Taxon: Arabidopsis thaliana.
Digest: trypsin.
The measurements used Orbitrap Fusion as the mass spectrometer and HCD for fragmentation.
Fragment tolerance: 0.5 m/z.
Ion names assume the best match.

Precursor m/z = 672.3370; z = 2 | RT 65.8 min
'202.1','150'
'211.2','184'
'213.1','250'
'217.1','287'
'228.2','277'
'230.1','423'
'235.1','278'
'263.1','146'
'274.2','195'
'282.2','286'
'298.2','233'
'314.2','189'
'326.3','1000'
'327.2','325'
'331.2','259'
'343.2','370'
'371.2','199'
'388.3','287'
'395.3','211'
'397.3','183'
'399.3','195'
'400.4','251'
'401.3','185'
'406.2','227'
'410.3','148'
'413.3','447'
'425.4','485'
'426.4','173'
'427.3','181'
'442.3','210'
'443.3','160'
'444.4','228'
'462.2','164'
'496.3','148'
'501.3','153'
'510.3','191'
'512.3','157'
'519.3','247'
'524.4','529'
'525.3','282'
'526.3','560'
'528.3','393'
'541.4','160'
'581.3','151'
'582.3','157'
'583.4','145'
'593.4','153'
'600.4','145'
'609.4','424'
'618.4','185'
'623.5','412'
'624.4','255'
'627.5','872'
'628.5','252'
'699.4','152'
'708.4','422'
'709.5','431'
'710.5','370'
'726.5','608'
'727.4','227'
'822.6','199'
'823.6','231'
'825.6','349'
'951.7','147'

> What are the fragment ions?
m/z 627.5: b6+
m/z 726.5: b7+
m/z 413.3: b4+
m/z 708.4: b7-H2O+
m/z 528.3: b5+
m/z 825.6: b8+
m/z 388.3: y4-H2O+
m/z 282.2: b3-H2O+
m/z 628.5: b6+ iso1
m/z 519.3: y5+
m/z 406.2: y4+
m/z 727.4: b7+ iso1
m/z 395.3: b4-H2O+
m/z 274.2: y3-H2O+
m/z 510.3: b5-H2O+
m/z 618.4: y6+
m/z 501.3: y5-H2O+
m/z 699.4: y7-H2O+
m/z 600.4: y6-H2O+

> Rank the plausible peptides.
DSPLDVVVINDTG
Chance of being right: 99%
Runners-up: nothing close

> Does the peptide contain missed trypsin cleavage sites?
Zero missed sites.

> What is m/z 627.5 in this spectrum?
That's b6+ at m/z 627.5, in other words the first 6 residues (DSPLDV), charge 1+.